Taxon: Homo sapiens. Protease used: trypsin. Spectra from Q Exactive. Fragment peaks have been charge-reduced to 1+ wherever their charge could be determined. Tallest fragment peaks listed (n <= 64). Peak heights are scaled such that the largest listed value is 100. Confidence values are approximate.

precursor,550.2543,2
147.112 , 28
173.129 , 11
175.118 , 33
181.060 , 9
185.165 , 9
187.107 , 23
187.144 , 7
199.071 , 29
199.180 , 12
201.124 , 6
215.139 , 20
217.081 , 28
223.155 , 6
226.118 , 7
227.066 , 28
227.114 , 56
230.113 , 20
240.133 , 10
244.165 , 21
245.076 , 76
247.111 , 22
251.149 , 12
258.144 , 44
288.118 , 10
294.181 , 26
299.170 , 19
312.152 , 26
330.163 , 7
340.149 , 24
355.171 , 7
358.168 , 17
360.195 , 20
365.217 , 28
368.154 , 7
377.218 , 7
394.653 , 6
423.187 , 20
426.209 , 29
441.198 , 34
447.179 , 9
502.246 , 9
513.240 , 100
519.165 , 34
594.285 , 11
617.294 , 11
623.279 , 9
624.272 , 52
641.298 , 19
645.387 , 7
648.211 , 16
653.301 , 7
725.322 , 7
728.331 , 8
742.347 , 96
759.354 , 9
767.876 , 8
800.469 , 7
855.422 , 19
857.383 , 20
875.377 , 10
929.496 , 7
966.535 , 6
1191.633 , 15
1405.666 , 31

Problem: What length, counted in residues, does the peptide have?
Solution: Length: 10 residues.

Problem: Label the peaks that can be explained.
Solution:
- 187.144: int(IT-CO)
- 215.139: int(IT)
- 217.081: a2
- 227.066: b2-H2O
- 227.114: y2
- 230.113: int(TQ)
- 245.076: b2
- 330.163: a3
- 340.149: b3-H2O
- 355.171: y3
- 426.209: y4
- 441.198: b4-H2O
- 513.240: y5
- 624.272: y6-NH3
- 641.298: y6
- 725.322: y7-NH3
- 742.347: y7
- 855.422: y8

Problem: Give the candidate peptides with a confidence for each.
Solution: EDITQSAQHA (prob. 99%)